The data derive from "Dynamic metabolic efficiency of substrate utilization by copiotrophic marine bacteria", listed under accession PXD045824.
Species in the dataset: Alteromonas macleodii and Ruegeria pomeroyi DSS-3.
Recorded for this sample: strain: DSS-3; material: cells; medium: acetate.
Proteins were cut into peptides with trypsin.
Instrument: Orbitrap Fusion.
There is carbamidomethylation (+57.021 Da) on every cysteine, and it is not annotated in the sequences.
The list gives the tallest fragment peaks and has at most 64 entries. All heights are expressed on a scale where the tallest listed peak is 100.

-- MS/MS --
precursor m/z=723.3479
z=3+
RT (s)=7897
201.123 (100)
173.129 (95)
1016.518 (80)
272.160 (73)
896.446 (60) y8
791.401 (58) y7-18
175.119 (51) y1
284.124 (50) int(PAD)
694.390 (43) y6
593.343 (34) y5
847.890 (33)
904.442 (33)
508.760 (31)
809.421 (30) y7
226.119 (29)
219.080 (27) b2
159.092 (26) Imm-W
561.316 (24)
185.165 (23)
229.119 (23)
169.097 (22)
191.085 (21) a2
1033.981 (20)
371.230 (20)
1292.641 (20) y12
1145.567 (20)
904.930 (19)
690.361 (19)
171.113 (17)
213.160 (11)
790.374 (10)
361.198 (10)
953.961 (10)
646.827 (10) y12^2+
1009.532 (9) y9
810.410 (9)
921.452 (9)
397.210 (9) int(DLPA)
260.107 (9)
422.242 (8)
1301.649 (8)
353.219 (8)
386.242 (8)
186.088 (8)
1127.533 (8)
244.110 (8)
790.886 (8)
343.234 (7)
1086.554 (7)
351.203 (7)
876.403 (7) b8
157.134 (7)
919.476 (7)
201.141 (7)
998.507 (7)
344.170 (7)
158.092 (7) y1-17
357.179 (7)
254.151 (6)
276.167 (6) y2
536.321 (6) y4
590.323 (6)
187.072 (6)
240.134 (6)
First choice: SMVGWSDLPADLSDTGFLTR
Confidence in the match: firm, 99%
PTMs: none; Calculated mass: 2167.0256 Da; Explained intensity: 34%; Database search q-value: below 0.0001; From protein: Phosphoglycerate mutase family protein (SPO0404, Q5LWD8); Position in protein: 16-35; Protein's organism: Ruegeria pomeroyi; Order not shown by the fragments: S1-M2, V3-L8, P9-D11, F17-L18